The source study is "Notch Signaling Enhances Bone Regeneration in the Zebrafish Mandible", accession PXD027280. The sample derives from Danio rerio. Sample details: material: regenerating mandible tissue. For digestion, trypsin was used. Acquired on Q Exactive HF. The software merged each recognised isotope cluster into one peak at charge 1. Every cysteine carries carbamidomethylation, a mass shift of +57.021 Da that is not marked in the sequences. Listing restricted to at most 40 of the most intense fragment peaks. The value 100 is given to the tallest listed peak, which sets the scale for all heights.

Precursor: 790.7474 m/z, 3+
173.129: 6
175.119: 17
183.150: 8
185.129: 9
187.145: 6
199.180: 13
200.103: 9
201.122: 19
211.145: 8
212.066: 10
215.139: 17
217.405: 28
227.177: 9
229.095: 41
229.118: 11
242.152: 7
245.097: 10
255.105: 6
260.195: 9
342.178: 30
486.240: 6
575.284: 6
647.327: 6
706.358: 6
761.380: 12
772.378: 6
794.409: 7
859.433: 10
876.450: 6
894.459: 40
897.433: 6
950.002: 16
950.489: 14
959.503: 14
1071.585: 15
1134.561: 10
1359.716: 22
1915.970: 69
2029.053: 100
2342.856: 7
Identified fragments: 175.12: y1, 761.38: y6, 1359.72: y11, 794.41: y13^2, 894.46: y15^2, 1915.97: y16, 2029.05: y17, 1071.59: y18^2, 229.10: b2, 342.18: b3, 212.07: b2-NH3, 173.13: int SL-CO, 199.18: int LL-CO, 200.10: int QA, 201.12: int SL, 227.18: int LL, 229.12: int LD
Candidates, best first: {"NNLLQAELDELRSLVEQTER": "90%"}
Calculated monoisotopic mass: 2369.2187 Da
Explained intensity: 66%
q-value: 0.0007
Measured neutral mass: 2369.220 Da
Residues whose order the peaks leave open: A6-E7, L8-D9, E10-L14, V15-E19